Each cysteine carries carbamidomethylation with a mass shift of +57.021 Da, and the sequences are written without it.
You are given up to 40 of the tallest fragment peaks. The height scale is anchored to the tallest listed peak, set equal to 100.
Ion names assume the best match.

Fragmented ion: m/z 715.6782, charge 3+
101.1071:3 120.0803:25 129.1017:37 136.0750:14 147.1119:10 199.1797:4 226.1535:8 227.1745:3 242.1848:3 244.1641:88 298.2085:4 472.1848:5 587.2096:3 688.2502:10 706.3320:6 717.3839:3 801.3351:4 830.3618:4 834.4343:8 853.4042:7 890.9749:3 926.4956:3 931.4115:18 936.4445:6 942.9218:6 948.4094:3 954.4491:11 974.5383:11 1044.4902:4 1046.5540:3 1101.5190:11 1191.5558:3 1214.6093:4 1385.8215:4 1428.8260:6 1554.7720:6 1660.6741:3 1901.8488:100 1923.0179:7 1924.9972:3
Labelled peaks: 147.1119 (y(1)), 244.1641 (y(2)), 830.3618 (y(6)), 931.4115 (y(7)), 1044.4902 (y(8)), 1191.5558 (y(9)), 242.1848 (b(2)), 706.3320 (b(6)), 853.4042 (b(7)), 954.4491 (b(8)), 1101.5190 (b(9)), 1214.6093 (b(10)), 1901.8488 (b(15)), 129.1017 (y(1)-18), 226.1535 (y(2)-18), 936.4445 (b(8)-18), 942.9218 (b(15)-17^2), 101.1071 (a(1)), 472.1848 (internal DCK[+68.0262]), 587.2096 (internal DCK[+68.0262]D), 120.0803 (imm. F), 136.0750 (imm. Y)
Best match: KIGDEYFTFITDCK[+68.0262]DPK 0.90
PTMs: crotonylation on K14; Chemical formula: C98H145N21O31S; Explained intensity: 81%; Backbone bonds with an ion: 9 of 16; Precursor neutral mass: 2144.013 Da; Order taken from the database: K1-I2, G3-Y6, D12-D15

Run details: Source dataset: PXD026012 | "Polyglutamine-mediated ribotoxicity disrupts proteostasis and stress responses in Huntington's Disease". The study covers Homo sapiens and Mus musculus. Sample conditions: method: HCD, Orbitrap MS/MS peak list (MaxQuant). Proteins were digested with trypsin. Fragments with a clear isotope pattern were recalculated as singly charged ions.